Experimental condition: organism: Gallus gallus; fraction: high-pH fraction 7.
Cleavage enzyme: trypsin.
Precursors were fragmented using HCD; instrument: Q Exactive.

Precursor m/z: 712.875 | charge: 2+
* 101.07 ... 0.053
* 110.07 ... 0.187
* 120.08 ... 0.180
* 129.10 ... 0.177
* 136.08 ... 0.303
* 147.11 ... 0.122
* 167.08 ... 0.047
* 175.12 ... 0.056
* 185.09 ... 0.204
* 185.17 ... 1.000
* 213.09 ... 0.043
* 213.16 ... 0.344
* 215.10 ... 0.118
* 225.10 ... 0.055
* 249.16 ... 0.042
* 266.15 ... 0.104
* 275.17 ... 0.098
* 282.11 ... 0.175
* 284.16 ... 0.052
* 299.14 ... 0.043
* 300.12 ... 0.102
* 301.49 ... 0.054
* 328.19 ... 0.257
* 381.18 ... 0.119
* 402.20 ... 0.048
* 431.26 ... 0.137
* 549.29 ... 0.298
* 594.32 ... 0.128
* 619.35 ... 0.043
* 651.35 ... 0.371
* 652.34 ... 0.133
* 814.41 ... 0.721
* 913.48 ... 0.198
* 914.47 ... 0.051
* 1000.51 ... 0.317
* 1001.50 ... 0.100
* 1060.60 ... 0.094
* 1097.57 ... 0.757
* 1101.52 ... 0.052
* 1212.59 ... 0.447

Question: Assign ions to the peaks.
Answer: 147.11 (y1), 275.17 (y2), 431.26 (y4), 594.32 (y5), 651.35 (y6), 814.41 (y7), 913.48 (y8), 1000.51 (y9), 1097.57 (y10), 549.29 (y10++), 1212.59 (y11), 213.16 (b2), 328.19 (b3), 129.10 (y1-H2O), 185.17 (a2), 167.08 (int. PS-H2O), 185.09 (int. PS), 213.09 (int. DP), 215.10 (int. VD), 266.15 (int. PSV-H2O), 282.11 (int. DPS-H2O), 284.16 (int. PSV), 300.12 (int. DPS), 101.07 (imm(Q)), 136.08 (imm(Y))

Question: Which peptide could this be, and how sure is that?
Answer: LVDPSVYGYGVQK - 0.99

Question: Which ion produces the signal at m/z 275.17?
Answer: The ion observed at m/z 275.17 is y2. It represents the last 2 residues (QK), charge 1+.